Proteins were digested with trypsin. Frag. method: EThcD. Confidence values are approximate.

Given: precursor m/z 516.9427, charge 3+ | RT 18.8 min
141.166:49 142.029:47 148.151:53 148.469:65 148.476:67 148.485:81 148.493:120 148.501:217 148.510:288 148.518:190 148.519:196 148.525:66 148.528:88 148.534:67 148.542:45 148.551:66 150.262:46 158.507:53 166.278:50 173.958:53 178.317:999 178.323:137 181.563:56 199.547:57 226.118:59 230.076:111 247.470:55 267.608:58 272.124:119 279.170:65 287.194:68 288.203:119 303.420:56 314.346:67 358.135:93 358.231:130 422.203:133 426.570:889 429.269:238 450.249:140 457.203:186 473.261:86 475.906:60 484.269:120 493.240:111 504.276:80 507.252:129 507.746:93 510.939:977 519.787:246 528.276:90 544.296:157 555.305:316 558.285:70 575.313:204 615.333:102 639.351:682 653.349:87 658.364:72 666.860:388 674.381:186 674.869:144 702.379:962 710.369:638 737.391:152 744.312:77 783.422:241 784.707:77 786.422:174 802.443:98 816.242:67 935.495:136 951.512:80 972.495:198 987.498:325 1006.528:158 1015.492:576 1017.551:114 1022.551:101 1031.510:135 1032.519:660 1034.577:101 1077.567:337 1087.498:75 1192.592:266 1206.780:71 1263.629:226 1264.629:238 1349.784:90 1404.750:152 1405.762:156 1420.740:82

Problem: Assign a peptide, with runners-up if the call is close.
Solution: EAAPAAAAPAPAADARK [high, 99%]

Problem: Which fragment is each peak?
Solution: y10++ = 484.269 | y11++ +A = 519.787 | y12++ +A = 555.305 | y14++ +PA = 639.351 | y14+++ = 426.570 | y15++ +A = 674.869 | y15+++ = 450.249 | z2 +RK = 287.194 | z3 +A = 358.231 | z4 +D = 473.261 | z5 +A = 544.296 | z6 +A = 615.333 | z8 +AP = 783.422 | z10 +AP = 951.512 | z11 +A = 1022.551 | z15++ = 666.860 | z16++ +A = 702.379 | b3 +EAA = 272.124 | c6 = 528.276 | c11 = 935.495 | c12 +A = 1006.528 | c13 +A = 1077.567 | c14 +D = 1192.592 | c15 +A = 1263.629 | c16++ +R = 710.369 | z2+H = 288.203 | z16+H = 1404.750 | b5-H2O = 422.203 | b6-H2O = 493.240 | parent-H2O+++ = 510.939 | c15 isotope = 1264.629 | z16+H isotope = 1405.762